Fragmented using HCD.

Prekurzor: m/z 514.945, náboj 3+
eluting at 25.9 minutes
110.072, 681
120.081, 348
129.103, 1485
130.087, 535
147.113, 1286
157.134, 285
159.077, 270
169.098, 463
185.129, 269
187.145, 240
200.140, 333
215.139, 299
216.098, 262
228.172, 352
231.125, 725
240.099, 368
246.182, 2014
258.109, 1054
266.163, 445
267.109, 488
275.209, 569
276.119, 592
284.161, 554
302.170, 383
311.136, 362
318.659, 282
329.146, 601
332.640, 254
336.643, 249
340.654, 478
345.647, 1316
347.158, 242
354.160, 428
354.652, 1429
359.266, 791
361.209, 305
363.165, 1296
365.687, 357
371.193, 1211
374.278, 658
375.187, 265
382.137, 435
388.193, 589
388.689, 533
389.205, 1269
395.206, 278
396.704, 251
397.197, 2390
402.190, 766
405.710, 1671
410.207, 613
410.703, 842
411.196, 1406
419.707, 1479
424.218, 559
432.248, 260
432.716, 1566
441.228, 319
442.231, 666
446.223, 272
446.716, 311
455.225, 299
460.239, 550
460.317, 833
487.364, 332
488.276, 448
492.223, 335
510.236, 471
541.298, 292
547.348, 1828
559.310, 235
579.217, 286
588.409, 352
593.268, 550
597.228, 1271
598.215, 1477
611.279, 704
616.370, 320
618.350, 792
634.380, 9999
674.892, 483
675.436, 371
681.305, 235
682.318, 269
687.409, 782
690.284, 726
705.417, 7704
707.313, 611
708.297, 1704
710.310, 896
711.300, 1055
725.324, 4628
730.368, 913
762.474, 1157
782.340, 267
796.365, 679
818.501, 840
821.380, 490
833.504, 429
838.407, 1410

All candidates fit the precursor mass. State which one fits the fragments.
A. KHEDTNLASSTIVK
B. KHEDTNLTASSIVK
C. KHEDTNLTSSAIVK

Which one? A, KHEDTNLASSTIVK.

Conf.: 99%
Peak assignments: {"110.072": "imm. H", "129.103": "y1-H2O", "130.087": "y1-NH3", "147.113": "y1", "157.134": "int LA-CO", "159.077": "int AS", "185.129": "int LA", "187.145": "int TI-CO", "215.139": "int TI", "216.098": "int TN", "228.172": "y2-H2O", "246.182": "y2", "258.109": "int SST-H2O", "266.163": "b2", "267.109": "int HE", "276.119": "int SST", "284.161": "int STI-H2O", "302.170": "int STI", "347.158": "int ASST", "354.160": "b6-H2O^2", "354.652": "b6-NH3^2", "359.266": "y3", "363.165": "b6^2", "382.137": "int HED", "389.205": "int SSTI", "395.206": "b3", "410.703": "b7-H2O^2", "411.196": "b7-NH3^2", "419.707": "b7^2", "446.223": "b8-H2O^2", "446.716": "b8-NH3^2", "455.225": "b8^2", "460.317": "y4", "492.223": "b4-H2O", "510.236": "b4", "547.348": "y5", "593.268": "b5-H2O", "611.279": "b5", "616.370": "y6-H2O", "634.380": "y6", "687.409": "y7-H2O", "705.417": "y7", "707.313": "b6-H2O", "708.297": "b6-NH3", "725.324": "b6", "818.501": "y8", "821.380": "b7-NH3", "838.407": "b7"}